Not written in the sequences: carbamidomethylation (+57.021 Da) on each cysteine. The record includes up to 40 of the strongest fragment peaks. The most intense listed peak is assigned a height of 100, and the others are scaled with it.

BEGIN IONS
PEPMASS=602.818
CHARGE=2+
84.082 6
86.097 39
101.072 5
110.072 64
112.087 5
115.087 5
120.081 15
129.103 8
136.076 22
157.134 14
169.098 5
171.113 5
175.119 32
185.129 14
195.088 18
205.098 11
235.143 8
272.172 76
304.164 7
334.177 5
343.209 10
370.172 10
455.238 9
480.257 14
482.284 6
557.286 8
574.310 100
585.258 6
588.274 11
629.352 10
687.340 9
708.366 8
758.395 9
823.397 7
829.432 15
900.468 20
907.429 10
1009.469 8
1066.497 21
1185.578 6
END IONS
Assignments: y1 +R 175.119, y2 +P 272.172, y6 588.274, y7 +V 687.340, y9 +GY 907.429, b2 +AL 185.129, y3-NH3 370.172, a2 157.134, int(LGY) 334.177, imm L/I 86.097, imm R-NH3 112.087, imm Y 136.076
Proposed peptide: ALLGYVGGSDPR (confidence 90%)
Modifications: none
Bonds covered: 6 of 11
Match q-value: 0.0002
Protein's organism: Streptomyces rimosus
Likely also present: FGVAAEFGHIR/2 at m/z 602.32, with b2 205.098, b3 304.164, y4 482.284, y5 629.352, y6 758.395, y7 829.432, y8 900.468

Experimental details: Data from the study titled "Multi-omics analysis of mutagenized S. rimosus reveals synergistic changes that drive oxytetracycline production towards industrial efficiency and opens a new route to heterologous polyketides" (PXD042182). The sample comes from Streptomyces rimosus subsp. rimosus. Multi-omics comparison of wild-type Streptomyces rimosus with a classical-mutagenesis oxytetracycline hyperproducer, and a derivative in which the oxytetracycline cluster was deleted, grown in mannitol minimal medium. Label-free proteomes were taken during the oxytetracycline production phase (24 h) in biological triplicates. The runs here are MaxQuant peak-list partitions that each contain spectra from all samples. Recorded for this sample: material: cells. The sample was digested using trypsin. Note that the instrument was Q Exactive HF. Charge deconvolution was applied to those fragments whose charge was readable.